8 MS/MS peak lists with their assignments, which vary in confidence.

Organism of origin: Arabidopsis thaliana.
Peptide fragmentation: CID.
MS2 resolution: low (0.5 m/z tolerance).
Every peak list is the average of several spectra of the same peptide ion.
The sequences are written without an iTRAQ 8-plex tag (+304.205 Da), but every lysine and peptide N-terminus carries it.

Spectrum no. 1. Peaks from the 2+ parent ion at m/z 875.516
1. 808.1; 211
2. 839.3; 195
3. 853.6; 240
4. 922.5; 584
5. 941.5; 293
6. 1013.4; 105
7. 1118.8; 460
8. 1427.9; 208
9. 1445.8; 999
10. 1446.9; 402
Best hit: ELDFILTYK 0.90
Modifications: only the fixed ones
Stretches of unproven order: E1-F4, L6-K9
Fragment assignments:
1. 808.1; 211 (?)
2. 839.3; 195 (?)
3. 853.6; 240 (?)
4. 922.5; 584 (b5)
5. 941.5; 293 (y5)
6. 1013.4; 105 (?)
7. 1118.8; 460 (b7-H2O)
8. 1427.9; 208 (?)
9. 1445.8; 999 (?)
10. 1446.9; 402 (?)

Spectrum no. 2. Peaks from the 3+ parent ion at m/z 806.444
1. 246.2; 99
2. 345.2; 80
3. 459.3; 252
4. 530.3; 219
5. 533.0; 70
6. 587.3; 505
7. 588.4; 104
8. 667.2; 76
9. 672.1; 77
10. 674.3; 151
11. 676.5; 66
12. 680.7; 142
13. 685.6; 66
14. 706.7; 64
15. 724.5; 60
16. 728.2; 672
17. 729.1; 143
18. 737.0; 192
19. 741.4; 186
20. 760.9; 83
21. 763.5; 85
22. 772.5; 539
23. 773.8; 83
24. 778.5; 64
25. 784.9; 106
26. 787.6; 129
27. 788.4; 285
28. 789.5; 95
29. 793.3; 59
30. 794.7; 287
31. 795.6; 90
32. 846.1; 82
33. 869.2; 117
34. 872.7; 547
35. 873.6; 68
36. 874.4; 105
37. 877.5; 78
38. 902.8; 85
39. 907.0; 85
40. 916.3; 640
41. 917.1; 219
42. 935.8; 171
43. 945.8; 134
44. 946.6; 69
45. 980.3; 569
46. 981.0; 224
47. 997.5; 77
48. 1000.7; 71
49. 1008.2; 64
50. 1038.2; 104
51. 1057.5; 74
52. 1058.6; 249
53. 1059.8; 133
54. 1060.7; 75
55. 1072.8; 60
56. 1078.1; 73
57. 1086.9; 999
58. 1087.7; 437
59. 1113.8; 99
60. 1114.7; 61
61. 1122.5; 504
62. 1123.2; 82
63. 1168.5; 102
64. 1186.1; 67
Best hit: IEDVALIAETLAAESGANVAR 0.99
Modifications: only the fixed ones
Taxon: Arabidopsis thaliana
Stretches of unproven order: E2-A5, L6-A12, A13-E14
Fragment assignments:
1. 246.2; 99 (y2)
2. 345.2; 80 (y3)
3. 459.3; 252 (y4)
4. 530.3; 219 (y5)
5. 533.0; 70 (?)
6. 587.3; 505 (y6)
7. 588.4; 104 (y6 M+1)
8. 667.2; 76 (?)
9. 672.1; 77 (?)
10. 674.3; 151 (y7)
11. 676.5; 66 (?)
12. 680.7; 142 (b10^2 or y14^2)
13. 685.6; 66 (?)
14. 706.7; 64 (?)
15. 724.5; 60 (?)
16. 728.2; 672 (b11-H2O^2 or y15-H2O^2)
17. 729.1; 143 (?)
18. 737.0; 192 (y15^2 or b11^2)
19. 741.4; 186 (?)
20. 760.9; 83 (?)
21. 763.5; 85 (b12-H2O^2)
22. 772.5; 539 (b12^2)
23. 773.8; 83 (?)
24. 778.5; 64 (?)
25. 784.9; 106 (?)
26. 787.6; 129 (?)
27. 788.4; 285 (?)
28. 789.5; 95 (?)
29. 793.3; 59 (y16^2)
30. 794.7; 287 (?)
31. 795.6; 90 (?)
32. 846.1; 82 (?)
33. 869.2; 117 (?)
34. 872.7; 547 (b14^2)
35. 873.6; 68 (?)
36. 874.4; 105 (y9)
37. 877.5; 78 (?)
38. 902.8; 85 (?)
39. 907.0; 85 (b15-H2O^2)
40. 916.3; 640 (b15^2)
41. 917.1; 219 (?)
42. 935.8; 171 (y19^2 or b16-H2O^2)
43. 945.8; 134 (?)
44. 946.6; 69 (?)
45. 980.3; 569 (b17^2)
46. 981.0; 224 (?)
47. 997.5; 77 (?)
48. 1000.7; 71 (y20^2)
49. 1008.2; 64 (?)
50. 1038.2; 104 (?)
51. 1057.5; 74 (?)
52. 1058.6; 249 (y11 or b7)
53. 1059.8; 133 (?)
54. 1060.7; 75 (?)
55. 1072.8; 60 (?)
56. 1078.1; 73 (?)
57. 1086.9; 999 (b19^2)
58. 1087.7; 437 (?)
59. 1113.8; 99 (?)
60. 1114.7; 61 (?)
61. 1122.5; 504 (b20^2)
62. 1123.2; 82 (?)
63. 1168.5; 102 (?)
64. 1186.1; 67 (?)

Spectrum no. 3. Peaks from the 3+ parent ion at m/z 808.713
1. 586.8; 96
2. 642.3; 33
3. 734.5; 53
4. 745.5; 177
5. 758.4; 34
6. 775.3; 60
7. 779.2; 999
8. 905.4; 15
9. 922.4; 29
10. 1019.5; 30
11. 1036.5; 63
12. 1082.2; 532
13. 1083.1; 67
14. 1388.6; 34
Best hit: QAYFGETASEGGFDNNAVATA 0.60; alternatively another sequence or form 0.40
Fragment assignments:
1. 586.8; 96 (b8^2)
2. 642.3; 33 (y7-H2O)
3. 734.5; 53 (?)
4. 745.5; 177 (b19^3)
5. 758.4; 34 (y8-NH3)
6. 775.3; 60 (y8)
7. 779.2; 999 (?)
8. 905.4; 15 (y9-NH3)
9. 922.4; 29 (y9)
10. 1019.5; 30 (y11-NH3)
11. 1036.5; 63 (y11)
12. 1082.2; 532 (b18^2)
13. 1083.1; 67 (?)
14. 1388.6; 34 (b10)

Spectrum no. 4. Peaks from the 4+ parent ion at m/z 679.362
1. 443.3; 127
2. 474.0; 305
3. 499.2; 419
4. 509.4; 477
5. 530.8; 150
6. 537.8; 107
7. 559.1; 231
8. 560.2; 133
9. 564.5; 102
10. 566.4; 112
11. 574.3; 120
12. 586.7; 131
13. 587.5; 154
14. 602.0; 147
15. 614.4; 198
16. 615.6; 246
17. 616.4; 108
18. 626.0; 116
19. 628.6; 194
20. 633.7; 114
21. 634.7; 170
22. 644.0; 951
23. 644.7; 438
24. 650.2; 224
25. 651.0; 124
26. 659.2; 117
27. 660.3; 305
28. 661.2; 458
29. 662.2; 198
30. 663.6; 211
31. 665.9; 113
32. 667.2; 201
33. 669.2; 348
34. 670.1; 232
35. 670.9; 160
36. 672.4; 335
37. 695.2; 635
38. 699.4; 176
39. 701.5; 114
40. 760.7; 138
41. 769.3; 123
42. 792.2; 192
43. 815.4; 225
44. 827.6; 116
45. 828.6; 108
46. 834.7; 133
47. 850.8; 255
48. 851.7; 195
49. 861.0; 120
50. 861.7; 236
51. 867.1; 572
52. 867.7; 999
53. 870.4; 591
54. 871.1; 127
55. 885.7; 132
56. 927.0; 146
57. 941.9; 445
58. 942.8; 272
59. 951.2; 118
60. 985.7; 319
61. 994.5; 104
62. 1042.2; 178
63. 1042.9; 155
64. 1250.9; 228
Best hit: SVAQQQAGGAADQLASLSLGDNIVP 0.60; alternatively another sequence or form 0.40
Fragment assignments:
1. 443.3; 127 (?)
2. 474.0; 305 (?)
3. 499.2; 419 (?)
4. 509.4; 477 (?)
5. 530.8; 150 (?)
6. 537.8; 107 (?)
7. 559.1; 231 (?)
8. 560.2; 133 (?)
9. 564.5; 102 (?)
10. 566.4; 112 (?)
11. 574.3; 120 (?)
12. 586.7; 131 (?)
13. 587.5; 154 (?)
14. 602.0; 147 (?)
15. 614.4; 198 (y6)
16. 615.6; 246 (?)
17. 616.4; 108 (?)
18. 626.0; 116 (?)
19. 628.6; 194 (?)
20. 633.7; 114 (?)
21. 634.7; 170 (?)
22. 644.0; 951 (?)
23. 644.7; 438 (?)
24. 650.2; 224 (?)
25. 651.0; 124 (?)
26. 659.2; 117 (?)
27. 660.3; 305 (?)
28. 661.2; 458 (?)
29. 662.2; 198 (?)
30. 663.6; 211 (?)
31. 665.9; 113 (?)
32. 667.2; 201 (?)
33. 669.2; 348 (?)
34. 670.1; 232 (?)
35. 670.9; 160 (?)
36. 672.4; 335 (b4-H2O)
37. 695.2; 635 (b12^2)
38. 699.4; 176 (?)
39. 701.5; 114 (?)
40. 760.7; 138 (?)
41. 769.3; 123 (?)
42. 792.2; 192 (?)
43. 815.4; 225 (b14^2)
44. 827.6; 116 (?)
45. 828.6; 108 (?)
46. 834.7; 133 (?)
47. 850.8; 255 (?)
48. 851.7; 195 (?)
49. 861.0; 120 (?)
50. 861.7; 236 (?)
51. 867.1; 572 (?)
52. 867.7; 999 (?)
53. 870.4; 591 (?)
54. 871.1; 127 (?)
55. 885.7; 132 (?)
56. 927.0; 146 (?)
57. 941.9; 445 (?)
58. 942.8; 272 (?)
59. 951.2; 118 (b17^2)
60. 985.7; 319 (b18-H2O^2)
61. 994.5; 104 (b18^2)
62. 1042.2; 178 (b19-H2O^2)
63. 1042.9; 155 (?)
64. 1250.9; 228 (b23^2)

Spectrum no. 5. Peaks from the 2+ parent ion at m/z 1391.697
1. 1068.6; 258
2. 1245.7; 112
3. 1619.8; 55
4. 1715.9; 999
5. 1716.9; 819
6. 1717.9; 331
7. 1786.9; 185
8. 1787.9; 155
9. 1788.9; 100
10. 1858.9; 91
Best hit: YVPFNAAPGSTESYSLDEIVYR 0.60; alternatively another sequence or form 0.40
Fragment assignments:
1. 1068.6; 258 (?)
2. 1245.7; 112 (?)
3. 1619.8; 55 (?)
4. 1715.9; 999 (y15)
5. 1716.9; 819 (y15 M+1)
6. 1717.9; 331 (?)
7. 1786.9; 185 (y16)
8. 1787.9; 155 (y16 M+1)
9. 1788.9; 100 (?)
10. 1858.9; 91 (b15-NH3)

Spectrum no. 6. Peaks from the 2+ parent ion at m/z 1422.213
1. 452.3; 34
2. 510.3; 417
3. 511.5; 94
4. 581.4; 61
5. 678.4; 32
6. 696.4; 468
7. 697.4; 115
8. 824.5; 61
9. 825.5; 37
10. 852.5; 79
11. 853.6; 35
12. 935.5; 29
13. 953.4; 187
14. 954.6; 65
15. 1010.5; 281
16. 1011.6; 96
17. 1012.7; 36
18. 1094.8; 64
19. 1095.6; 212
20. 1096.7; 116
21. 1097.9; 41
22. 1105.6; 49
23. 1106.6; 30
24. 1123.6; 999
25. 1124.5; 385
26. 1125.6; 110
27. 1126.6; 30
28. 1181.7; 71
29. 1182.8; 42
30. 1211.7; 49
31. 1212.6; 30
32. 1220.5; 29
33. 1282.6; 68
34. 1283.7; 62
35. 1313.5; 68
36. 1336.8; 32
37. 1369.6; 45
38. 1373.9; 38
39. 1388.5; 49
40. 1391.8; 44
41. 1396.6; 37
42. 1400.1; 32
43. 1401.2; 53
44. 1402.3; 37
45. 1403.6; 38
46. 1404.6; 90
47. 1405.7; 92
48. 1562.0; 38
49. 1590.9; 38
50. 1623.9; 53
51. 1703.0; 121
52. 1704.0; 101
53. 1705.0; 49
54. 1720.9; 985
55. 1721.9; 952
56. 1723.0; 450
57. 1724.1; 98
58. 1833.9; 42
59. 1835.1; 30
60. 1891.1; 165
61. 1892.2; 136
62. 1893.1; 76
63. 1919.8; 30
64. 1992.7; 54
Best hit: FEDQEGLPPIMTSLEVQDHPTR 0.99
Modifications: only the fixed ones
Stretches of unproven order: P9-M11, L14-E15, V16-D18, H19-R22
Fragment assignments:
1. 452.3; 34 (b1)
2. 510.3; 417 (y4)
3. 511.5; 94 (y4 M+1)
4. 581.4; 61 (b2)
5. 678.4; 32 (b3-H2O)
6. 696.4; 468 (b3)
7. 697.4; 115 (b3 M+1)
8. 824.5; 61 (b4)
9. 825.5; 37 (b4 M+1)
10. 852.5; 79 (y7)
11. 853.6; 35 (y7 M+1)
12. 935.5; 29 (b5-H2O)
13. 953.4; 187 (b5)
14. 954.6; 65 (b5 M+1)
15. 1010.5; 281 (b6)
16. 1011.6; 96 (b6 M+1)
17. 1012.7; 36 (?)
18. 1094.8; 64 (y9)
19. 1095.6; 212 (a7)
20. 1096.7; 116 (?)
21. 1097.9; 41 (?)
22. 1105.6; 49 (b7-H2O)
23. 1106.6; 30 (?)
24. 1123.6; 999 (b7)
25. 1124.5; 385 (b7 M+1)
26. 1125.6; 110 (?)
27. 1126.6; 30 (?)
28. 1181.7; 71 (y10)
29. 1182.8; 42 (y10 M+1)
30. 1211.7; 49 (?)
31. 1212.6; 30 (?)
32. 1220.5; 29 (?)
33. 1282.6; 68 (y11)
34. 1283.7; 62 (y11 M+1)
35. 1313.5; 68 (?)
36. 1336.8; 32 (?)
37. 1369.6; 45 (?)
38. 1373.9; 38 (?)
39. 1388.5; 49 (?)
40. 1391.8; 44 (?)
41. 1396.6; 37 (?)
42. 1400.1; 32 (?)
43. 1401.2; 53 (?)
44. 1402.3; 37 (?)
45. 1403.6; 38 (?)
46. 1404.6; 90 (?)
47. 1405.7; 92 (?)
48. 1562.0; 38 (b11)
49. 1590.9; 38 (?)
50. 1623.9; 53 (y14)
51. 1703.0; 121 (y15-H2O)
52. 1704.0; 101 (y15-H2O M+1)
53. 1705.0; 49 (?)
54. 1720.9; 985 (y15)
55. 1721.9; 952 (y15 M+1)
56. 1723.0; 450 (?)
57. 1724.1; 98 (?)
58. 1833.9; 42 (y16)
59. 1835.1; 30 (?)
60. 1891.1; 165 (y17)
61. 1892.2; 136 (y17 M+1)
62. 1893.1; 76 (?)
63. 1919.8; 30 (?)
64. 1992.7; 54 (?)

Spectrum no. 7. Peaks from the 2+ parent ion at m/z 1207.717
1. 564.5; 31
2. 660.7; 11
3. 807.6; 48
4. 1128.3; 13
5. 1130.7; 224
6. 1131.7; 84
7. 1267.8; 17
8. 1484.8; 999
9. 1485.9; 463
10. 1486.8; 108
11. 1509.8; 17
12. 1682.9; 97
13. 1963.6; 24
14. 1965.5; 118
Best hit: EQGIVVPWAPQVELLK 0.90
Modifications: only the fixed ones
Stretches of unproven order: E1-I4, P7-A9, P10-Q11, V12-L14, L15-K16
Fragment assignments:
1. 564.5; 31 (y2)
2. 660.7; 11 (?)
3. 807.6; 48 (?)
4. 1128.3; 13 (?)
5. 1130.7; 224 (y7)
6. 1131.7; 84 (y7 M+1)
7. 1267.8; 17 (?)
8. 1484.8; 999 (y10)
9. 1485.9; 463 (y10 M+1)
10. 1486.8; 108 (?)
11. 1509.8; 17 (b11)
12. 1682.9; 97 (y12)
13. 1963.6; 24 (?)
14. 1965.5; 118 (?)

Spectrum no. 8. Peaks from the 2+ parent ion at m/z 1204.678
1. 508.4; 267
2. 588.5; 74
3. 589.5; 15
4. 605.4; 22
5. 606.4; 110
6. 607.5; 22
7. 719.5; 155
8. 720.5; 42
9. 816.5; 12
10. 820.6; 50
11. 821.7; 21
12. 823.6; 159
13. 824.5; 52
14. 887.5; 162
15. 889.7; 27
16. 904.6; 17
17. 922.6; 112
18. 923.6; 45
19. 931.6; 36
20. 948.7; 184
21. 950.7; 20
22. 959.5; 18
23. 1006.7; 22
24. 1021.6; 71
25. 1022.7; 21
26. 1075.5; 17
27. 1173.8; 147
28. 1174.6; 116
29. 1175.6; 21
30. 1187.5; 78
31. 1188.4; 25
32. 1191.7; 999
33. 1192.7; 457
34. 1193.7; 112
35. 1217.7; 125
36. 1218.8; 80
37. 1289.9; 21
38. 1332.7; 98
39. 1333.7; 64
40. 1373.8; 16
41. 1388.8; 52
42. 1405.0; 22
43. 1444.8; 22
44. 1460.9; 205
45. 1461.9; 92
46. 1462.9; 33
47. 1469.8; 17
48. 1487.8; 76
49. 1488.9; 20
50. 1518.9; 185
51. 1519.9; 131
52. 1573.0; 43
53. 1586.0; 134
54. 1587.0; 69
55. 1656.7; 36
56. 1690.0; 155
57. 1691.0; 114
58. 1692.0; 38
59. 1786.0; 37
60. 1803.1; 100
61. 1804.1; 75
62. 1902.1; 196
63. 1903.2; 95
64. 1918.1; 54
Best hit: TTVITQGADPVVVAEDGK 0.99
Modifications: only the fixed ones
Stretches of unproven order: T1-T2, G7-A8, P10-V11, A14-D16, G17-K18
Fragment assignments:
1. 508.4; 267 (y2)
2. 588.5; 74 (b3-H2O)
3. 589.5; 15 (b3-H2O M+1)
4. 605.4; 22 (y3-H2O)
5. 606.4; 110 (b3)
6. 607.5; 22 (b3 M+1)
7. 719.5; 155 (b4)
8. 720.5; 42 (b4 M+1)
9. 816.5; 12 (?)
10. 820.6; 50 (b5)
11. 821.7; 21 (b5 M+1)
12. 823.6; 159 (y5)
13. 824.5; 52 (y5 M+1)
14. 887.5; 162 (?)
15. 889.7; 27 (?)
16. 904.6; 17 (y6-H2O)
17. 922.6; 112 (y6)
18. 923.6; 45 (y6 M+1)
19. 931.6; 36 (b6-NH3)
20. 948.7; 184 (b6)
21. 950.7; 20 (?)
22. 959.5; 18 (?)
23. 1006.7; 22 (?)
24. 1021.6; 71 (y7)
25. 1022.7; 21 (y7 M+1)
26. 1075.5; 17 (?)
27. 1173.8; 147 (b9-H2O)
28. 1174.6; 116 (b9-H2O M+1)
29. 1175.6; 21 (?)
30. 1187.5; 78 (?)
31. 1188.4; 25 (?)
32. 1191.7; 999 (b9)
33. 1192.7; 457 (b9 M+1)
34. 1193.7; 112 (?)
35. 1217.7; 125 (y9)
36. 1218.8; 80 (y9 M+1)
37. 1289.9; 21 (?)
38. 1332.7; 98 (y10)
39. 1333.7; 64 (y10 M+1)
40. 1373.8; 16 (?)
41. 1388.8; 52 (?)
42. 1405.0; 22 (?)
43. 1444.8; 22 (?)
44. 1460.9; 205 (y12)
45. 1461.9; 92 (y12 M+1)
46. 1462.9; 33 (?)
47. 1469.8; 17 (b12-NH3)
48. 1487.8; 76 (?)
49. 1488.9; 20 (?)
50. 1518.9; 185 (?)
51. 1519.9; 131 (?)
52. 1573.0; 43 (?)
53. 1586.0; 134 (b13)
54. 1587.0; 69 (b13 M+1)
55. 1656.7; 36 (?)
56. 1690.0; 155 (y14)
57. 1691.0; 114 (y14 M+1)
58. 1692.0; 38 (?)
59. 1786.0; 37 (?)
60. 1803.1; 100 (y15)
61. 1804.1; 75 (y15 M+1)
62. 1902.1; 196 (y16)
63. 1903.2; 95 (y16 M+1)
64. 1918.1; 54 (?)